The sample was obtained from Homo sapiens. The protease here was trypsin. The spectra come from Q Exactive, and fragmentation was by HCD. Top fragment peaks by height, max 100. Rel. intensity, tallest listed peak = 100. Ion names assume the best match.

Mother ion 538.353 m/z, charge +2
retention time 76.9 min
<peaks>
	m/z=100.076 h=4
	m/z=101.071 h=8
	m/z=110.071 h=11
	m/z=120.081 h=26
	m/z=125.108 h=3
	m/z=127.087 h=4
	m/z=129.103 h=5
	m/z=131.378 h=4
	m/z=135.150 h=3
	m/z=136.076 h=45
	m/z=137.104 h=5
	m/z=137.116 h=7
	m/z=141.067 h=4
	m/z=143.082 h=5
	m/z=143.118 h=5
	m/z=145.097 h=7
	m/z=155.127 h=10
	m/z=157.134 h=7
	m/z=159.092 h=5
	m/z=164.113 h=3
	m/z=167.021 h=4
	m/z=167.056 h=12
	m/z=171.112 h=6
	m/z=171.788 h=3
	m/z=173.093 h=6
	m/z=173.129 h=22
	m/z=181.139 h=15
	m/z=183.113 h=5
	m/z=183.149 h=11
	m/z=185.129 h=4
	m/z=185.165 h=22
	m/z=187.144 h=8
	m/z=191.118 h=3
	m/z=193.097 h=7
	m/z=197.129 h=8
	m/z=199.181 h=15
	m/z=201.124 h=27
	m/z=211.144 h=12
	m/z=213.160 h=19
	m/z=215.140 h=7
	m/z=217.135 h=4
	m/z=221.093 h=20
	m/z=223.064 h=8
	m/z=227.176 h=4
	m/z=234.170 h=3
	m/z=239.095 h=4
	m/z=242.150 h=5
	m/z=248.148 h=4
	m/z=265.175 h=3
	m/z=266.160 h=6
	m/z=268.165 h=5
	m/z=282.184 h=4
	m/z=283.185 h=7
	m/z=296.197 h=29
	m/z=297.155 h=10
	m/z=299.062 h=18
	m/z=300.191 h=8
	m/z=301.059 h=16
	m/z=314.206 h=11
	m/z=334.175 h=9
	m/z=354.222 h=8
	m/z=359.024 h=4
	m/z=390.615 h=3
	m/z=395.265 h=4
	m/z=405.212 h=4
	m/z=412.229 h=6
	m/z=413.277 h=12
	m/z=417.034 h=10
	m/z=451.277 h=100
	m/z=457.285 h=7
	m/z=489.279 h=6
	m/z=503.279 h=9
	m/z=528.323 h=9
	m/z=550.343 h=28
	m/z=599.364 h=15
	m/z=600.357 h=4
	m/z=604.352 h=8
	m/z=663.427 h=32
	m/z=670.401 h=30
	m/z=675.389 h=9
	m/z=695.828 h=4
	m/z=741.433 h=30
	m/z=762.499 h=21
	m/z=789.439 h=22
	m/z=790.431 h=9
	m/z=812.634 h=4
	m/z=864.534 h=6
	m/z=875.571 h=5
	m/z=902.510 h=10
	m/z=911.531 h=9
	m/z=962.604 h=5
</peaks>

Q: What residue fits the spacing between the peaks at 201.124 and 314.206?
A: The difference is 113.082, which corresponds to leucine or isoleucine (L/I), residue mass 113.084.

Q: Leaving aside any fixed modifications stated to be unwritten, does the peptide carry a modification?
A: Yes: a heavy SILAC label on K10.

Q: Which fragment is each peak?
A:
y1 +K[Label:13C(6)15N(2)]	155.127
y2 +Q	283.185
y3 +A	354.222
y4 +P	451.277
y5 +V	550.343
y6 +L	663.427
y7 +V	762.499
y8 +L	875.571
y9 +S	962.604
b2 +LS	201.124
b3 +L	314.206
b4 +V	413.277
y1-H2O	137.116
y2-H2O	265.175
y2-NH3	266.160
b2-H2O	183.113
b3-H2O	296.197
b4-H2O	395.265
a2	173.129
internal VPA	268.165
internal PAQ	297.155
internal SLV	300.191
immonium Q	101.071

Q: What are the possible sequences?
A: LSLVLVPAQK[Label:13C(6)15N(2)] [0.99]